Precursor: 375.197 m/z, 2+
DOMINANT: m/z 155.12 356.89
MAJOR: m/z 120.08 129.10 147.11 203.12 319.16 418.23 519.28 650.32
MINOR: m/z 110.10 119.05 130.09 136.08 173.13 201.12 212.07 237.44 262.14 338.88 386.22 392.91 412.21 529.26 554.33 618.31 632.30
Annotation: 129.10 y1-H2O, 130.09 y1-NH3, 147.11 y1, 203.12 a2, 262.14 y2, 319.16 y3, 418.23 y4, 519.28 y5, 632.30 y6-H2O, 650.32 y6
Suggested sequence: VMTVGDK
Confidence: confident, 99%
Could also be: none close
Calculated monoisotopic mass: 748.3789 Da | Intensity explained: 45% | Residues whose order the peaks leave open: none

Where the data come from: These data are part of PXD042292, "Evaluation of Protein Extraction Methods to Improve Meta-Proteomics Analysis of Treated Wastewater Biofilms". The study compares protein extraction methods for metaproteomics of reclaimed water biofilms. Six methods (B-PER, RIPA, PreOmics, SDS, AllPrep, Urea) were tested on a mixed culture of four bacteria, and the best four were then applied to non-chlorinated and chlorinated treated wastewater effluent biofilms. Proteins were cut into peptides with trypsin. The spectra were recorded on Q Exactive HF.